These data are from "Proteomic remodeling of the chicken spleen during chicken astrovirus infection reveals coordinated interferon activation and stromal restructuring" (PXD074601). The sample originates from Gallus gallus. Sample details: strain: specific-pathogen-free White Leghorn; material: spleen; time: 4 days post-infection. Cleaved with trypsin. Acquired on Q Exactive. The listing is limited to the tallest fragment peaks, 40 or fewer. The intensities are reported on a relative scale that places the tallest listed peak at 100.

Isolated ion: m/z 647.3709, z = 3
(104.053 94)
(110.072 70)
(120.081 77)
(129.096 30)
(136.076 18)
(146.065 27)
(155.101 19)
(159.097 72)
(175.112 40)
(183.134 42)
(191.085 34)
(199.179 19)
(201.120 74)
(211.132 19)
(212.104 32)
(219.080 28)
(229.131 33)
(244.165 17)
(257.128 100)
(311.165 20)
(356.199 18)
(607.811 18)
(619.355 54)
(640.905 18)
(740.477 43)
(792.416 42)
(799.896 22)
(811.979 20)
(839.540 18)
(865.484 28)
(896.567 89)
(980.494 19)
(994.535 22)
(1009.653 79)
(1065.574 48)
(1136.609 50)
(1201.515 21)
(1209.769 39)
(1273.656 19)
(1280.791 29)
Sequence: MSVDNLATVIGVNLIRPK [0.99]
Molecular formula: C85H150N24O25S
Monoisotopic mass: 1939.0925 Da
Mass error: -0.8 ppm
Intensity explained: 33%
Cleavages seen: 9 of 17
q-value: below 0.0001
Measured neutral mass: 1939.091 Da
Order taken from the database: M1-S2, D4-L6, T8-V9, N13-R16, P17-K18
Peak identities: 244.165 -> y(2); 740.477 -> y(6); 839.540 -> y(7); 896.567 -> y(8); 1009.653 -> y(9); 1209.769 -> y(11); 1280.791 -> y(12); 640.905 -> y(12)++; 811.979 -> y(15)++; 219.080 -> b(2); 191.085 -> a(2); 104.053 -> imm M